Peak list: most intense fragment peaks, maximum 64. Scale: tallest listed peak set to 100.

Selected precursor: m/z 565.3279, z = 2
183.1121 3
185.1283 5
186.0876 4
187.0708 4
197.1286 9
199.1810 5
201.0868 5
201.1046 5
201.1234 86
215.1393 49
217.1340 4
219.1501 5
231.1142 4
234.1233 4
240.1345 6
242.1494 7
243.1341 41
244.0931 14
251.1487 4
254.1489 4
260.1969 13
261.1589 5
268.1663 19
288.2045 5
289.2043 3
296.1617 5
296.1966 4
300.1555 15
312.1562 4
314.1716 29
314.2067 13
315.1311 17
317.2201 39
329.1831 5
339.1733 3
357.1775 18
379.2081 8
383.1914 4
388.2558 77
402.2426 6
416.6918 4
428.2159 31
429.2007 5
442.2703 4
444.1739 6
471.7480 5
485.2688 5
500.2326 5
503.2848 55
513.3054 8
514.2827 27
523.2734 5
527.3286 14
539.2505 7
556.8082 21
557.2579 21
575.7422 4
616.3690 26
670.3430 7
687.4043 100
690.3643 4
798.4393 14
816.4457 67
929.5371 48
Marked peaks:
y2 +IK	260.20
y3 +G	317.22
y4 +A	388.26
y5 +D	503.28
y6 +I	616.37
y7 +A	687.40
y8 +E	816.45
y9 +L	929.54
b2 +SI	201.12
b3 +L	314.21
b5 +EA	514.28
y5-H2O	485.27
y8-H2O	798.44
y10-NH3^2	513.31
b2-H2O	183.11
b3-H2O	296.20
parent-NH3^2	556.81
internal AI	185.13
internal DA	187.07
internal EA	201.09
internal LE-CO	215.14
internal AGI	242.15
internal LE	243.13
internal DAG	244.09
internal LEA-H2O	296.16
internal AID	300.16
internal LEA	314.17
internal IDAG	357.18
internal EAID	429.20
Peptide: SILEAIDAGIK (0.99)
Mods: none; Elemental formula: C50H88N12O17; Mass error: +2.0 ppm; Intensity explained: 76%; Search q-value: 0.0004; Observed mass: 1128.641 Da; Termini: one end was not made by the enzyme

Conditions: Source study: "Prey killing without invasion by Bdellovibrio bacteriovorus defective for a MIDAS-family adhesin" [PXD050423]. Urea denaturation, TCEP reduction, chloroacetamide alkylation, LysC and trypsin digestion, C18 stage-tip desalting; nanoLC (C18, 120 min gradient) on Q Exactive, DDA, HCD. Recorded for this sample: organism: Escherichia coli prey with Bdellovibrio bacteriovorus predator; strain: B. bacteriovorus HD100 Δbd0875 on E. coli S17-1; material: empty bdelloplasts enriched by Percoll gradient; genotype: predator deletion of bd0875 (MIDAS adhesin). Digestion protease: trypsin. Mass spectrometer: Q Exactive. Fragmentation method: HCD.